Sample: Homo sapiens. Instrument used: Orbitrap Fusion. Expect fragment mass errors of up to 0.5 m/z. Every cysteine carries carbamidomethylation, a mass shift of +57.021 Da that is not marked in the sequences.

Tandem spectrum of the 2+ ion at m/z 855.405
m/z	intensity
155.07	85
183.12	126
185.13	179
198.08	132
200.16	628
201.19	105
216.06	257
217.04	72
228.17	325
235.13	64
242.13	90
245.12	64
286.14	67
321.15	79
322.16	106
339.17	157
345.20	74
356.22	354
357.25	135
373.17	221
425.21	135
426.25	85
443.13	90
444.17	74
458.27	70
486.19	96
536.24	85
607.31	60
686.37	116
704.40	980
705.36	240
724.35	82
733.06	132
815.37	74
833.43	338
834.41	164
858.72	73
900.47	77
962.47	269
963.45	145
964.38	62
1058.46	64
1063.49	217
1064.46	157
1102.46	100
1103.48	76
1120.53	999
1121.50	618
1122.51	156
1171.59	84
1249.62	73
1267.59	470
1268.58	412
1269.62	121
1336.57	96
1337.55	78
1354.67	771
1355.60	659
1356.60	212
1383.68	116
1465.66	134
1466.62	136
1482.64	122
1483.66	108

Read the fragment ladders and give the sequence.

The uncharged mass of the precursor at m/z 855.405 (2+) is 1708.795 Da.

Start at 19.018 (water plus a proton) and follow the y series from the C-terminus:
y(n) 185.13: +166.11 = a gap of unknown composition
y(n) 286.14: +101.01 = T
y(n) 373.17: +87.03 = S
y(n) 536.24: +163.07 = Y
y(n) 607.31: +71.07 = A
y(n) 704.40: +97.09 = P
y(n) 833.43: +129.03 = E
y(n) 962.47: +129.04 = E
y(n) 1063.49: +101.02 = T
y(n) 1120.53: +57.04 = G
y(n) 1267.59: +147.06 = F
y(n) 1354.67: +87.08 = S
y(n) 1482.64: +127.97 = K/Q
MH+ exceeds the last y ion by 227.16, corresponding to a mass that would fit A + R, or K/Q + V, or L/I + N

Take a proton (1.007) as the start and read the b series from the N-terminus:
b2 228.17: +227.16 = a mass that would fit A + R, or K/Q + V, or L/I + N
b3 356.22: +128.05 = K/Q
b4 443.13: +86.91 = S

The steps fix (227.16 Da)(K/Q)SFGTEEPAYST(166.11 Da), where a mass stands for residues that they leave open.

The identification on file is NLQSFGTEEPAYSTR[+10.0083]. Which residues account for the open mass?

227.16 Da is NL, whose residues add up to 227.127.
166.11 Da is R[+10.0083], whose residues add up to 166.109.
Peptide mass: 1708.793 Da (calculated).

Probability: 0.99
Fragment annotation: y(1) = 185.13; a(2) = 200.16; b(2) = 228.17; y(2) = 286.14; b(3)-NH3 = 339.17; b(3) = 356.22; y(3) = 373.17; b(4)-H2O = 425.21; b(4) = 443.13; y(4) = 536.24; y(5) = 607.31; y(6)-H2O = 686.37; y(6) = 704.40; y(6) M+1 = 705.36; y(13)-H2O^2+ = 733.06; y(7)-H2O = 815.37; y(7) = 833.43; y(7) M+1 = 834.41; y(8) = 962.47; y(8) M+1 = 963.45; y(9) = 1063.49; y(9) M+1 = 1064.46; y(10)-H2O = 1102.46; y(10) = 1120.53; y(10) M+1 = 1121.50; y(11)-H2O = 1249.62; y(11) = 1267.59; y(11) M+1 = 1268.58; y(12)-H2O = 1336.57; y(12) = 1354.67; y(12) M+1 = 1355.60; y(13)-NH3 = 1465.66; y(13)-NH3 M+1 = 1466.62; y(13) = 1482.64; y(13) M+1 = 1483.66